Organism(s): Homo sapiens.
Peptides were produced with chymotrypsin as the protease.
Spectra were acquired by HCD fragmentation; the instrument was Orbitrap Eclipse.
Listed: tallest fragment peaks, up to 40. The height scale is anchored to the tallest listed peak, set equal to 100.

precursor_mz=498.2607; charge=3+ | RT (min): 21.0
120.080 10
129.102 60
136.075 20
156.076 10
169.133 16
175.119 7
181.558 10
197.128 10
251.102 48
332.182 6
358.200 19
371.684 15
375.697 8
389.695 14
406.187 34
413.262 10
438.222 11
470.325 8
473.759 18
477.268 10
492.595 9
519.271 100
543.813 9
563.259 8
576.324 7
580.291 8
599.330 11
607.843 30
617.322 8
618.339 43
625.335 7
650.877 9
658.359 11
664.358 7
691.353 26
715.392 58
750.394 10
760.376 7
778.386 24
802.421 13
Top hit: DYQRKSPVLARC[Carbamidomethyl]
Probability: 99%
Monoisotopic mass: 1491.7616 Da | Cleavages seen: 8 of 11 | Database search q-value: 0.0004 | Protein: Lethal(2) giant larvae protein homolog 1 (LLGL1, Q15334) | Protein positions: 625-636 | Species: Homo sapiens | Neutral mass: 1491.760 Da | Specificity: one end was not made by the enzyme | Order not shown by the fragments: D1-Y2, A10-C12
Fragment ions: 136.08 -> immonium Y | 169.13 -> internal-PV-CO | 197.13 -> internal-PV | 251.10 -> a2 | 358.20 -> y6++ | 389.70 -> b6++ | 406.19 -> y3 | 413.26 -> internal-QRK | 438.22 -> b7++ | 519.27 -> y4 | 543.81 -> y9++ | 563.26 -> b4 | 576.32 -> internal-YQRK | 599.33 -> y10-NH3++ | 607.84 -> y10++ | 618.34 -> y5 | 691.35 -> b5 | 715.39 -> y6 | 750.39 -> a6 | 760.38 -> b6-H2O | 778.39 -> b6 | 802.42 -> y7